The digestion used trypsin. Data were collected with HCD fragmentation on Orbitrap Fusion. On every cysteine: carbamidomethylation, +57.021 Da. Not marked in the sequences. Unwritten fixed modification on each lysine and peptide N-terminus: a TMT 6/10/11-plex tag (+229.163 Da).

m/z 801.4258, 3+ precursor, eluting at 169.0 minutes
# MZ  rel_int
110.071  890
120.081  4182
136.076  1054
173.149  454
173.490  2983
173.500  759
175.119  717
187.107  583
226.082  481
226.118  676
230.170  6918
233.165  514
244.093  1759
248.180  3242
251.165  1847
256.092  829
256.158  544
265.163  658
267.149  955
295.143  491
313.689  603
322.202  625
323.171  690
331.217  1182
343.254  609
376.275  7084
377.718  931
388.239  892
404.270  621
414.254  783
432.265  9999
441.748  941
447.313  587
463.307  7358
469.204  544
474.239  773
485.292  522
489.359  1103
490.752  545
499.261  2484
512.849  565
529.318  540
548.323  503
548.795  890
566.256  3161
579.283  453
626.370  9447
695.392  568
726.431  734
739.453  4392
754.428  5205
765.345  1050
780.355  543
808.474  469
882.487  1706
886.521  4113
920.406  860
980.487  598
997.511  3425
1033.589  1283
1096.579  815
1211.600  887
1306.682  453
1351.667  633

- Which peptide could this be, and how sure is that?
  TTPPQQDVDGTFFLYSK
Confidence: 0.99
Competing matches: none

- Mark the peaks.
  120.08: imm F
136.08: imm Y
226.12: PQ internal
230.17: cleaved tag
244.09: QD internal
267.15: FF-CO internal
295.14: FF internal
313.69: y3++
323.17: PPQ internal
331.22: b1+
376.28: y1+
404.27: a2+
414.25: b2-H2O+
432.27: b2+
463.31: y2+
469.20: PQQD internal
529.32: b3+
566.26: PPQQD internal
626.37: b4+
726.43: a5+
739.45: y4+
754.43: b5+
882.49: b6+
886.52: y5+
980.49: b7-NH3+
997.51: b7+
1033.59: y6+
1096.58: b8+
1211.60: b9+
1306.68: y9+
1351.67: b11-H2O+

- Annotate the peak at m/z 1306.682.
  The peak at m/z 1306.682 is the ion y9+, which here means the last 9 residues (DGTFFLYSK), charge 1+.

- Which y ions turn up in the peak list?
  y1, y2, y3, y4, y5, y6 and y9.

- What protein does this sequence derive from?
  Ig-like domain-containing protein (A0A4X1U066), residues 344 to 360 (other genes whose proteins hold it: 7).

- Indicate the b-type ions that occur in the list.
  b1, b2, b3, b4, b5, b6, b7, b8 and b9.